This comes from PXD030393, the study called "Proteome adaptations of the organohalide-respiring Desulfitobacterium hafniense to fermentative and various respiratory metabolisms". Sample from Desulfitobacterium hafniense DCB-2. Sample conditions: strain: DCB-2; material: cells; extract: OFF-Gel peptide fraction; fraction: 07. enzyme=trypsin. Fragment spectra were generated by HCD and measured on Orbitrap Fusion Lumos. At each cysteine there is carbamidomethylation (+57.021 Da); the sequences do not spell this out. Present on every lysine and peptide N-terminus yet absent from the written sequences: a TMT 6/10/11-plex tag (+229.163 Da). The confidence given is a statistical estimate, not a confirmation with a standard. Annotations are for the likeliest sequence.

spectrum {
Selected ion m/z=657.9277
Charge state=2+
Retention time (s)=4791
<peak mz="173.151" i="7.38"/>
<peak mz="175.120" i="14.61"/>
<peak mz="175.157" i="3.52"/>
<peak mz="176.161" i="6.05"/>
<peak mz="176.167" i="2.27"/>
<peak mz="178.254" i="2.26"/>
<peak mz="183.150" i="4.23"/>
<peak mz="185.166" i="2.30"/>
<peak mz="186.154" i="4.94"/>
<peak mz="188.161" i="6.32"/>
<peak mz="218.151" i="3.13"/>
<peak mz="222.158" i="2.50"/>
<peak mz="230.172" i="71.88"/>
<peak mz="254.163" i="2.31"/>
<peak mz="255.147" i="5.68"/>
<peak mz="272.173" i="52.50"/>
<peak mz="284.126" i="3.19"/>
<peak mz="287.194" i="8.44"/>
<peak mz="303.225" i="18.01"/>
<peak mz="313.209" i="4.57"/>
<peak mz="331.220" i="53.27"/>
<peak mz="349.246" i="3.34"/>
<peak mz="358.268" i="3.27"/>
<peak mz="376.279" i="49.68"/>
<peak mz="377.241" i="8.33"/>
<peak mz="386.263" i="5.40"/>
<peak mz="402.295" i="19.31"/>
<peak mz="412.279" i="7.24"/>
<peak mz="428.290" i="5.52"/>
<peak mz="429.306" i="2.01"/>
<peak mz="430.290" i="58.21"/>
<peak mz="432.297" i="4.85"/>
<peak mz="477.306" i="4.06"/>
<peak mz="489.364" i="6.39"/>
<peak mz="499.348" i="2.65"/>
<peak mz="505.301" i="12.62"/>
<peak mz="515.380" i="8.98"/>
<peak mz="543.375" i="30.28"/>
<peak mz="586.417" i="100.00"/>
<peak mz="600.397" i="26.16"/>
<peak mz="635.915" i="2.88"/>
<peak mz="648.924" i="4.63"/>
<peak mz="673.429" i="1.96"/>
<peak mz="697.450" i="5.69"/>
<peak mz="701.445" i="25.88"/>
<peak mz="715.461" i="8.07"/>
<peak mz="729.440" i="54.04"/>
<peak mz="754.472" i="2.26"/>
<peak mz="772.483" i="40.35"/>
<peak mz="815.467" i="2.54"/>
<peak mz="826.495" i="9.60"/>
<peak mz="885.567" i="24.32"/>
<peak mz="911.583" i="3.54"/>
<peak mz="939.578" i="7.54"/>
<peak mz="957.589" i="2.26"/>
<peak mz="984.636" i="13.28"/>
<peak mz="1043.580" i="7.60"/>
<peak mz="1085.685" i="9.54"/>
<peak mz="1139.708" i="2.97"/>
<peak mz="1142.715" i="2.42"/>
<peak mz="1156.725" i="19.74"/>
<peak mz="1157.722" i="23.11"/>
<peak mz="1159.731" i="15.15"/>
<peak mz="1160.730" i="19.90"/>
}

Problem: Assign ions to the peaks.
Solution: y(1)+ +K = 376.279 | y(2)+ +I = 489.364 | y(3)+ +P = 586.417 | y(4)+ +E = 715.461 | y(5)+ +G = 772.483 | y(6)+ +I = 885.567 | y(7)+ +V = 984.636 | b(1)+ +T = 331.220 | b(2)+ +V = 430.290 | b(3)+ +I = 543.375 | b(4)+ +G = 600.397 | b(5)+ +E = 729.440 | b(6)+ +P = 826.495 | b(7)+ +I = 939.578 | y(1)-H2O+ = 358.268 | y(4)-H2O+ = 697.450 | y(5)-H2O+ = 754.472 | b(2)-H2O+ = 412.279 | a(1)+ = 303.225 | a(2)+ = 402.295 | a(3)+ = 515.380 | a(5)+ = 701.445 | a(7)+ = 911.583 | parent-H2O++ = 648.924 | GEP internal = 284.126 | cleaved tag = 230.172

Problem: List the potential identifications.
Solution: TVIGEPIK, high, 99%

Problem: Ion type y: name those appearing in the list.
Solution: y1, y2, y3, y4, y5, y6 and y7.

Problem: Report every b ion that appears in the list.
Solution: b1, b2, b3, b4, b5, b6 and b7.

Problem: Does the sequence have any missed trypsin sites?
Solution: No missed cleavages.